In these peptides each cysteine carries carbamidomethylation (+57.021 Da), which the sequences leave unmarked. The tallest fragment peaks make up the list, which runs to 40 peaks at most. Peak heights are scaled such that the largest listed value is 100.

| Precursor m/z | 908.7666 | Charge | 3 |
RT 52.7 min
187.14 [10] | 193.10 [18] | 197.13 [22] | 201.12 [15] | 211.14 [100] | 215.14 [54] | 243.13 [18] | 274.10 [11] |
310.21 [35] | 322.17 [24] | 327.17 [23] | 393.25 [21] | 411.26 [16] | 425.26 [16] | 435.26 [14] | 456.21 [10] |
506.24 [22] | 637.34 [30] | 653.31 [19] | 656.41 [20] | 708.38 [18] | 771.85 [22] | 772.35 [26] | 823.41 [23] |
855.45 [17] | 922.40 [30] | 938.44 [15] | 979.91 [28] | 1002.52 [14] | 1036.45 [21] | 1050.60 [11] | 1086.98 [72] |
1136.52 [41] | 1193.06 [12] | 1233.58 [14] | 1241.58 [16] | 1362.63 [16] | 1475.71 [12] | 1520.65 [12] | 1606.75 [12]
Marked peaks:
201.12  y2-NH3
211.14  LP internal
215.14  a2
243.13  b2
310.21  PLV internal
322.17  b3-H2O
411.26  PLVT internal
435.26  b4-H2O
506.24  y4
653.31  y5
771.85  y13²⁺
772.35  y13²⁺ iso1
823.41  y7
922.40  y16²⁺
938.44  y8
979.91  y17²⁺
1036.45  y18²⁺
1086.98  y19²⁺
1136.52  y20²⁺
1193.06  y21²⁺
1241.58  y22²⁺
Best hit: ELPLVTIDGEDARDFDDAVFCQAK
Match confidence: 99%
Runners-up: -
Formula: C118H182N30O42S; Calculated monoisotopic mass: 2723.2749 Da; Error: +1.1 ppm; Backbone bonds with an ion: 12 of 23; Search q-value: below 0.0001; From protein: Ribonuclease R (rnr, B6EMP8); Observed mass: 2723.278 Da
Probably co-isolated: ESGVTSETTDIMLECAFFAPDHIR/3 at m/z 909.42, with b3 274.10, y3 425.26, y5 637.34, y6 708.38, y7 855.45, y8 1002.52, y10 1233.58, y11 1362.63, y12 1475.71, y13 1606.75

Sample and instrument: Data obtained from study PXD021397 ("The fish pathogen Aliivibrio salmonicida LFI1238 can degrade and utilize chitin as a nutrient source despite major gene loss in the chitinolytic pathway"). The material is from Aliivibrio salmonicida LFI1238. Recorded for this sample: strain: LFI1238; medium: minimal medium with 1% beta-chitin as sole carbon source; time: mid-exponential phase. Enzymatic digestion was performed using trypsin. Fragment spectra were generated by HCD and measured on Q Exactive.